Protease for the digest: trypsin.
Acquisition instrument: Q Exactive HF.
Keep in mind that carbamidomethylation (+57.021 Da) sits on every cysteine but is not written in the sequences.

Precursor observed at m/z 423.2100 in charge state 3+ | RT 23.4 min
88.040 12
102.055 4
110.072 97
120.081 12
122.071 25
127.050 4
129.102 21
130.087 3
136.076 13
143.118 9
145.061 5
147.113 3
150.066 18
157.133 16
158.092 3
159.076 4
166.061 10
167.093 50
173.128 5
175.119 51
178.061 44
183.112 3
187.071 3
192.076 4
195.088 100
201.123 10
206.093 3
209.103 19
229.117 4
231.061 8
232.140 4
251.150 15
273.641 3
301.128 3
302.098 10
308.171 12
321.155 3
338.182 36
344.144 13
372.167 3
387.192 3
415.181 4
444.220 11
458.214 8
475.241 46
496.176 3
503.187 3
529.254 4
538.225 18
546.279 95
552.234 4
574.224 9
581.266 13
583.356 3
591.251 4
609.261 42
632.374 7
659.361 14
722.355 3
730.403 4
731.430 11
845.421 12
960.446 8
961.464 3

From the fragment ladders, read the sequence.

The precursor at m/z 423.2100, charge 3+, has a neutral mass of 1266.608 Da.

The y-ion series, read from the C-terminus, with a start of 19.018 (water plus a proton):
y1 175.119: +156.101 = R
y2 338.182: +163.063 = Y
y3 475.241: +137.059 = H
y4 546.279: +71.038 = A
y5 659.361: +113.082 = L/I
y6 730.403: +71.042 = A
y7 845.421: +115.018 = D
y8 960.446: +115.025 = D
From the last y ion up to MH+: 307.17 = a stretch that the mass alone does not identify

The b-ion series, read from the N-terminus, with a start of 1.007 (one proton):
b2 195.088: +194.081 = possibly G + H
b3 308.171: +113.083 = L/I
b5 538.225: +230.054 = possibly D + D
b6 609.261: +71.036 = A
b7 722.355: +113.094 = L/I

The steps fix (194.081 Da)LDDALAHYR, where a mass stands for residues that they leave open. L = Leu or Ile.

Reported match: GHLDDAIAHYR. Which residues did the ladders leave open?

194.081 Da is GH, whose residues add up to 194.080.
The whole peptide comes to 1266.611 Da, against 1266.608 measured.

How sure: almost certain, 99%
Assigned peaks: immonium D = 88.040, immonium H = 110.072, immonium Y = 136.076, y1-NH3 = 158.092, internal DA-CO = 159.076, a2 = 167.093, y1 = 175.119, internal DA = 187.071, b2 = 195.088, internal LD-CO = 201.123, internal AH = 209.103, internal LD = 229.117, internal DD = 231.061, internal HL = 251.150, y4^2 = 273.641, internal HY = 301.128, internal DDA = 302.098, b3 = 308.171, y2-NH3 = 321.155, y2 = 338.182, internal LDD = 344.144, internal AHY = 372.167, internal LDDA = 415.181, y3-NH3 = 458.214, y3 = 475.241, y4-NH3 = 529.254, b5 = 538.225, y4 = 546.279, a6 = 581.266, b6-H2O = 591.251, b6 = 609.261, y5 = 659.361, b7 = 722.355, y6 = 730.403, y7 = 845.421, y8 = 960.446